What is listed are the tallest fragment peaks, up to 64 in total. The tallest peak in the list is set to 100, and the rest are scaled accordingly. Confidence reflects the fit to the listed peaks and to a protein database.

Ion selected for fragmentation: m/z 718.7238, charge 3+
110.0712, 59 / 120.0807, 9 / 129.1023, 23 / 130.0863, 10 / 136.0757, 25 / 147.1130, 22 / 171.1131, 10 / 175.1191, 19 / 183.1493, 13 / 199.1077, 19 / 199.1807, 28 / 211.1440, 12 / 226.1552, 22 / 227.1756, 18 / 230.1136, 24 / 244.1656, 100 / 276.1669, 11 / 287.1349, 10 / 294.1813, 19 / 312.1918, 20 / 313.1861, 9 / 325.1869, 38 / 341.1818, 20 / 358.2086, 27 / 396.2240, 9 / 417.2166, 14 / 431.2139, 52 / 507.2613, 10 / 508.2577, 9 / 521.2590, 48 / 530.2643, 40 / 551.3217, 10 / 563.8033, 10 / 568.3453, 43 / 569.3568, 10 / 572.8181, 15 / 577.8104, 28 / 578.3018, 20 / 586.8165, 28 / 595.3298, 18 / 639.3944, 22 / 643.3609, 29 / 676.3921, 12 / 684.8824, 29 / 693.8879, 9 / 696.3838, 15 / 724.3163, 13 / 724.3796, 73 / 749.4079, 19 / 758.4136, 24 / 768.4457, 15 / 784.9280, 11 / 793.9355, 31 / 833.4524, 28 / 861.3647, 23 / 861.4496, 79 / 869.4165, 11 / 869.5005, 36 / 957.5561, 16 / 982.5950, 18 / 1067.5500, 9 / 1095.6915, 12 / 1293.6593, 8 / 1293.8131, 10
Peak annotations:
110.0712 imm H
129.1023 y1-H2O
130.0863 y1-NH3
147.1130 y1
226.1552 y2-H2O
244.1656 y2
276.1669 y5-NH3++
294.1813 internal PTL-H2O
312.1918 internal PTL
325.1869 internal PLN
341.1818 y3-NH3
358.2086 y3
396.2240 internal APLN
431.2139 b7++
521.2590 b9-H2O++
530.2643 b9++
551.3217 y5-NH3
568.3453 y5
Candidates:
1) [+42.0106]-RVAPEEHPTLLTEAPLNPK (confident)
PTMs: acetylation on the N-terminus
Explained intensity: 39%
Precursor neutral mass: 2153.150 Da
Order not shown by the fragments: R1-H7, P8-T9, L10-A14, P15-L16

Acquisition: Origin (species): Homo sapiens. Conditions of this sample: clinical group: histologically normal; time: adult; material: gallbladder; extract: SDS-PAGE gel protein fractionation; method: gel fractionation, LTQ Orbitrap Elite; fraction: 23. Spectra were acquired by HCD fragmentation.